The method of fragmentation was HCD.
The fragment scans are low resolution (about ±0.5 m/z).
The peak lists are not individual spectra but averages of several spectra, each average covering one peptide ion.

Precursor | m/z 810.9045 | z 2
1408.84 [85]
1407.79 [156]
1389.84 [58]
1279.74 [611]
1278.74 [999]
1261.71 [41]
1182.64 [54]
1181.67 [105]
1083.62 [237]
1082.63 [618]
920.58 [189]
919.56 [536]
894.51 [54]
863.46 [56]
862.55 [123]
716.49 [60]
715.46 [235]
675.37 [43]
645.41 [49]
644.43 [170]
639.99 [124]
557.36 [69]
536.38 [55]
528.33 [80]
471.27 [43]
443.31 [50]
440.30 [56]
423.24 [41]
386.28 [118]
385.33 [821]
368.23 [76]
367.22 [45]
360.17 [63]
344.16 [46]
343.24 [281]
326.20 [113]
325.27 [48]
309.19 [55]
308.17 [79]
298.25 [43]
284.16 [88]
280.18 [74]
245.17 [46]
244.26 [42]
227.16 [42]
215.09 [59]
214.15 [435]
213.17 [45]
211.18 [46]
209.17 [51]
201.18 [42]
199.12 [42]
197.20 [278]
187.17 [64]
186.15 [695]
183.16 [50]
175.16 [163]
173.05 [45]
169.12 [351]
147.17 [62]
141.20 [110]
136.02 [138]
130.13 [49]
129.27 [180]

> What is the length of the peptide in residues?
It has 15 residues.

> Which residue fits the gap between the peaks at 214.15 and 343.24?
Measured gap 129.09 versus residue mass 129.04: a match to glutamate (E).

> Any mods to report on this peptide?
No, there is none to report.

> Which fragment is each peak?
175.16 -> y1 +R, 385.33 -> y3 +PL, 557.36 -> y5 +GD, 644.43 -> y6 +S, 715.46 -> y7 +A, 862.55 -> y8 +F, 919.56 -> y9 +G, 1082.63 -> y10 +Y, 1181.67 -> y11 +V, 1278.74 -> y12 +P, 639.99 -> y12²⁺, 1407.79 -> y13 +E, 214.15 -> b2 +NV, 343.24 -> b3 +E, 440.30 -> b4 +P, 368.23 -> y3-NH3, 1261.71 -> y12-NH3, 1389.84 -> y13-H2O, 197.20 -> b2-NH3, 325.27 -> b3-H2O, 326.20 -> b3-NH3, 423.24 -> b4-NH3, 186.15 -> a2, 136.02 -> immonium Y, 386.28 -> y3+i, 645.41 -> y6+i, 716.49 -> y7+i, 863.46 -> y8+i, 920.58 -> y9+i, 1083.62 -> y10+i, 1182.64 -> y11+i, 1279.74 -> y12+i, 1408.84 -> y13+i

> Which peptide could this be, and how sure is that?
1. NVEPVYGFASGDPLR: almost certain, 99%